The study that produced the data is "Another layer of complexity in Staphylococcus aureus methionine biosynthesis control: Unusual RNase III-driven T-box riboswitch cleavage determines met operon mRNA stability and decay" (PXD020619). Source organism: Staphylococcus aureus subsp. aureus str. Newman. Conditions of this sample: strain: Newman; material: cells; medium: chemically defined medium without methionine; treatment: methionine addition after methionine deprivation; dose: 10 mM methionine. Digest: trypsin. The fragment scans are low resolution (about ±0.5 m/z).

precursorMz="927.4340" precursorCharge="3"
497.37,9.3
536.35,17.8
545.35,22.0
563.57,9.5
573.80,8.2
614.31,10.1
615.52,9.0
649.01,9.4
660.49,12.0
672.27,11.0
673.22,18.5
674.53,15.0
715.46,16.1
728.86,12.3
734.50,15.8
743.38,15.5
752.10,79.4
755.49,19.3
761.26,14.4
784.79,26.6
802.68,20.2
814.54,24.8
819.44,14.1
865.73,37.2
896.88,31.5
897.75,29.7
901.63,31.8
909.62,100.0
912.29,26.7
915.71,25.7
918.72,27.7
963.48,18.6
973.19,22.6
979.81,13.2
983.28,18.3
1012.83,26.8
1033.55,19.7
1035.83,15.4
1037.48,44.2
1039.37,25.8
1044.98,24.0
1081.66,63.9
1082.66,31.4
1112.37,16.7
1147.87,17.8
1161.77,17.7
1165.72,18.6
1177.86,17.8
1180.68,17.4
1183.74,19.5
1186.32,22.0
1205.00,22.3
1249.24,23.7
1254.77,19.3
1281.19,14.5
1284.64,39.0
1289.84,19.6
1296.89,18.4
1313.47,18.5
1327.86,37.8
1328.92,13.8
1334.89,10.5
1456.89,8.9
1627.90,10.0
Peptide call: ALGIDINSIDLETENDETYENFEK(+8)
Estimated confidence: leaning
Measured neutral mass: 2779.280 Da
Fragment annotation: 545.35 (y4) | 649.01 (y10^2) | 674.53 (y5) | 743.38 (b14^2) | 784.79 (b8) | 1012.83 (b10) | 1165.72 (y9-NH3) | 1249.24 (b22^2) | 1254.77 (b12) | 1296.89 (y10)